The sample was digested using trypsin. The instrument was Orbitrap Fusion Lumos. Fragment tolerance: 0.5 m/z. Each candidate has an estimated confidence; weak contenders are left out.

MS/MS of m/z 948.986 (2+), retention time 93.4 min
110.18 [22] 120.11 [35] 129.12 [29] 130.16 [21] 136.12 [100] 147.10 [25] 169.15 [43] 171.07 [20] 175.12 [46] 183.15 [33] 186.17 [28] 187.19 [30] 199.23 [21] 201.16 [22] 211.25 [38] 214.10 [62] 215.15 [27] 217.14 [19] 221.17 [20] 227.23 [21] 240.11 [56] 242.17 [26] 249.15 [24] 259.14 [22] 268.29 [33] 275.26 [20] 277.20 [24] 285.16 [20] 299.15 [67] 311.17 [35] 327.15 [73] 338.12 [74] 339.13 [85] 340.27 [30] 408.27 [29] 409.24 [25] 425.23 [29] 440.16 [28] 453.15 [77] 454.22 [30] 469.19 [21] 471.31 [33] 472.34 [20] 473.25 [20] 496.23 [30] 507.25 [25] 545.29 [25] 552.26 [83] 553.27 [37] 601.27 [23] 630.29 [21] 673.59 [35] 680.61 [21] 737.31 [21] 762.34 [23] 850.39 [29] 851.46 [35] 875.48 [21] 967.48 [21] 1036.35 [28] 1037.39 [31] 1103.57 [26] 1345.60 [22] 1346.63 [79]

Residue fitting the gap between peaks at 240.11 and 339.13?
The spacing of 99.02 matches valine (V), whose residue mass is 99.07.

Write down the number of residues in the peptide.
Length: 16 residues.

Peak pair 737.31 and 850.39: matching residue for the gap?
Gap of 113.08 observed, consistent with residue mass 113.08 for leucine or isoleucine (L/I).

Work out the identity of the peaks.
110.18: imm H, 120.11: imm F, 136.12: imm Y, 175.12: y1, 240.11: b2, 311.17: a3, 338.12: y2, 339.13: b3, 425.23: a4, 453.15: y3 or b4, 552.26: b5, 553.27: b5 13C, 673.59: y11^2, 737.31: y5, 762.34: b7, 850.39: y6, 1036.35: y8, 1345.60: y11

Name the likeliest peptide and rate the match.
[-17.0265]-QQVNVPLVADIHFDYR 99%

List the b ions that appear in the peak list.
b2, b3, b5 and b7.

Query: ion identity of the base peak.
The m/z 136.12 peak is imm Y, meaning the immonium ion of tyrosine.